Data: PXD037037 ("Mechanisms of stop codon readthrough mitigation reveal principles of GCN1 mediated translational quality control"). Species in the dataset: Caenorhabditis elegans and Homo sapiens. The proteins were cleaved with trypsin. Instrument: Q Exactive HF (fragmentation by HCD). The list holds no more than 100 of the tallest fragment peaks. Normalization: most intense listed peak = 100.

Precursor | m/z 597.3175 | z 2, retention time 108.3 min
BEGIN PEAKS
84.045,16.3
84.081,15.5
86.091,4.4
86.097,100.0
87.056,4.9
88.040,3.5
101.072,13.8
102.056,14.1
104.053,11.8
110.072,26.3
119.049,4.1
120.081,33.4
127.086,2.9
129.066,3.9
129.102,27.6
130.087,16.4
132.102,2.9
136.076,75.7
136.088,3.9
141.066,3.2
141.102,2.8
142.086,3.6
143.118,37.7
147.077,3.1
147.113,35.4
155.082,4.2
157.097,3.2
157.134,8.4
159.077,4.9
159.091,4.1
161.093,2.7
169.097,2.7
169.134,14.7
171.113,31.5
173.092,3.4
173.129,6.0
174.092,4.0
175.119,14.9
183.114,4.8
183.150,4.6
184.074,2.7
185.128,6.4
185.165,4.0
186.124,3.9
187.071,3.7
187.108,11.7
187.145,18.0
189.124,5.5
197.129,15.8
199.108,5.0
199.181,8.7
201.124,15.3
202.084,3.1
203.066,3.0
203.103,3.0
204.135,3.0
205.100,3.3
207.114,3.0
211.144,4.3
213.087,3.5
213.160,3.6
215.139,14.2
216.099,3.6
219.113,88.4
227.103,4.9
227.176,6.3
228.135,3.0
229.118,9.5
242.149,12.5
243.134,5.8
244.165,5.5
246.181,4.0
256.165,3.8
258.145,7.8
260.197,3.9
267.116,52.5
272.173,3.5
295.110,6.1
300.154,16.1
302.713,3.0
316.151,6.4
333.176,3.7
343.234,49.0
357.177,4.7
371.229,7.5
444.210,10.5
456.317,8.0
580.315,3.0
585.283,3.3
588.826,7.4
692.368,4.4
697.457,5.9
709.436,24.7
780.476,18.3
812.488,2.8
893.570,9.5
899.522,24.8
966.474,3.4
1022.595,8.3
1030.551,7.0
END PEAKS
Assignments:
84.045,Q-NH3 immonium
84.081,K-NH3 immonium
86.097,L/I immonium
88.040,D immonium
101.072,Q immonium
104.053,M immonium
129.102,y1-H2O
130.087,y1-NH3
136.076,Y immonium
147.113,y1
246.181,y2
267.116,a2
295.110,b2
316.151,internal SDI
343.234,y3
357.177,internal DIQ
444.210,internal SDIQ
456.317,y4
697.457,y6
812.488,y7
899.522,y8
1030.551,y9
Proposed sequence: YMSDIQLPVK (firm)
Modifications: none | Theoretical neutral mass: 1192.6162 Da | Bond coverage: 8 of 9 | From protein: Probable phosphomannomutase (F52B11.2, Q9XUE6) | Location: 112-121 | Organism: Caenorhabditis elegans | Residues whose order the peaks leave open: I5-Q6